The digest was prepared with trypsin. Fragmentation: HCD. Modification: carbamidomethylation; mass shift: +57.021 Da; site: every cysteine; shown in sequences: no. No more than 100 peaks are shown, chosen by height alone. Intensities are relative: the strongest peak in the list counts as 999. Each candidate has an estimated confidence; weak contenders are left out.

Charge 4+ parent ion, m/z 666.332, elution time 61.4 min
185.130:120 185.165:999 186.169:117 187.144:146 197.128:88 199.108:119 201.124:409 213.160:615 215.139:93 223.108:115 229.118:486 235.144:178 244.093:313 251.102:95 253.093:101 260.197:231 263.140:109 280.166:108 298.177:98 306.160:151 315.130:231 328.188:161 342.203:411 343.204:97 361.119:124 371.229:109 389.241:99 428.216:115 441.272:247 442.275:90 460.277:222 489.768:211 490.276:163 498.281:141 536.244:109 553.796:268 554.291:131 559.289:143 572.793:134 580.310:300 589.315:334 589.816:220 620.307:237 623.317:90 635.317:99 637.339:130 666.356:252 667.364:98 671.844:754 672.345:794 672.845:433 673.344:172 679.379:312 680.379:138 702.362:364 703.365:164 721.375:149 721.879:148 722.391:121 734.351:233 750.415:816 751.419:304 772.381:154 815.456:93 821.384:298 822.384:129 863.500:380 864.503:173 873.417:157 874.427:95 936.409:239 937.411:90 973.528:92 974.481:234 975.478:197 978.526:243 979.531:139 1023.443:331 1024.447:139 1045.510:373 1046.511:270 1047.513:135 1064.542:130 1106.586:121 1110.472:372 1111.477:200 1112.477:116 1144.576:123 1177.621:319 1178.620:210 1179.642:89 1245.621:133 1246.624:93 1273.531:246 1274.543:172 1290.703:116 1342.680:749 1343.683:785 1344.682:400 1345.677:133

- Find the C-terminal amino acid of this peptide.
  Lysine (K)

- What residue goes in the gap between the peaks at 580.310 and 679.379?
  The spacing of 99.069 matches valine (V), whose residue mass is 99.068.

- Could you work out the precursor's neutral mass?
  2661.299 Da. Working: subtract the proton mass 1.00728 from the m/z, then multiply by 4.

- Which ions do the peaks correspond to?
  y2 260.20 | y3 389.24 | y4 460.28 | y5 620.31 | y6 734.35 | y7 821.38 | y8 936.41 | y9 1023.44 | y10 1110.47 | y11 1273.53 | b2 215.14 | b5 580.31 | b6 679.38 | b7 750.42 | b8 863.50 | b9 978.53 | b9++ 489.77 | b10 1106.59 | b10++ 553.80 | b11 1177.62 | b11++ 589.32 | b12 1290.70 | y3-H2O 371.23 | b2-H2O 197.13 | b12-NH3++ 637.34 | a2 187.14 | internal DQA 315.13 | internal CAE 361.12 | internal AIDQ 428.22 | b11++ iso1 589.82 | b6 iso1 680.38 | b7 iso1 751.42 | y7 iso1 822.38 | b8 iso1 864.50 | y8 iso1 937.41 | b9 iso1 979.53 | y9 iso1 1024.45 | y10 iso1 1111.48 | y10 iso2 1112.48 | b11 iso1 1178.62 | y11 iso1 1274.54

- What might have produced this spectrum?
  LTLHDVAIDQALVYSSDSNCAELK
Match probability: 99%
Runners-up: nothing close
Likely co-fragmented peptide: LVLDIVPTVATTHVTEMR, charge 3, m/z 665.70; its peaks: b2 213.16 | y2 306.16 | b4 441.27 | y5 635.32 | y6 772.38 | y9 1045.51 | y10 1144.58 | y11 1245.62 | y12 1342.68